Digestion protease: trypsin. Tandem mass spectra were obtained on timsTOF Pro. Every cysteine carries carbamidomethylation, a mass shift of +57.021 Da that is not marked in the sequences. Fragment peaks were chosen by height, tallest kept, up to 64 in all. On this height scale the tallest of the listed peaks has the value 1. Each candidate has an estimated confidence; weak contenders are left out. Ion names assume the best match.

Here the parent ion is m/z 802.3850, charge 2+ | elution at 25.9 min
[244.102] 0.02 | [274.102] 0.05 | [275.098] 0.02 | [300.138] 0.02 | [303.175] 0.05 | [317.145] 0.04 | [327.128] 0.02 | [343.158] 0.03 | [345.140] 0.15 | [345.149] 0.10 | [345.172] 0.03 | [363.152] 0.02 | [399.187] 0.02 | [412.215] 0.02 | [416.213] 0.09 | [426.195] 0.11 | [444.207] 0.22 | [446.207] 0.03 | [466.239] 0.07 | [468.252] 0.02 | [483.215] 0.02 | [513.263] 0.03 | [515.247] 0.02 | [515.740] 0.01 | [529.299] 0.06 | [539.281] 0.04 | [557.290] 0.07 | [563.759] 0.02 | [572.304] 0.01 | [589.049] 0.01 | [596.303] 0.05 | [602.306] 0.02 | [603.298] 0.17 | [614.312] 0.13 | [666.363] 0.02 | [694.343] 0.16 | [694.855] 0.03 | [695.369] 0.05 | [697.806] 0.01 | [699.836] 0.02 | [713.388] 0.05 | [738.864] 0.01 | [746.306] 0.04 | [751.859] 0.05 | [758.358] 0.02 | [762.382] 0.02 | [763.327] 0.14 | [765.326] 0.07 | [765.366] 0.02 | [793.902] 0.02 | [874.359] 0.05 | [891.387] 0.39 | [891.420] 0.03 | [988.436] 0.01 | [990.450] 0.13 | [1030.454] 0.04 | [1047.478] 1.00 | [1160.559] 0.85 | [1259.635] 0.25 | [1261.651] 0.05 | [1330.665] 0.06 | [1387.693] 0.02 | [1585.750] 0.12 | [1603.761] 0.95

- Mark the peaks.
  - 1047.478: y8
- 1603.761: prec
- 1160.559: y9
- 891.387: y6
- 1259.635: y10
- 444.207: b5
- 603.298: y4
- 694.343: y12^2
- 345.140: b4
- 763.327: y5
- 614.312: b7
- 990.450: y7
- 426.195: b5-H2O
- 416.213: a5
- 466.239: y3
- 557.290: b6
- 1330.665: y11
- 529.299: a6
- 596.303: b7-H2O
- 751.859: y13^2
- 274.102: b3
- 695.369: b8-H2O
- 874.359: y6-NH3
- 303.175: y2
- 746.306: y5-NH3
- 317.145: a4
- 539.281: b6-H2O
- 1030.454: y8-NH3
- 343.158: int. DGAV
- 327.128: b4-H2O
- 1387.693: y12

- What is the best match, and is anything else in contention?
  TDGAVIGVQCHYQR
How sure: confident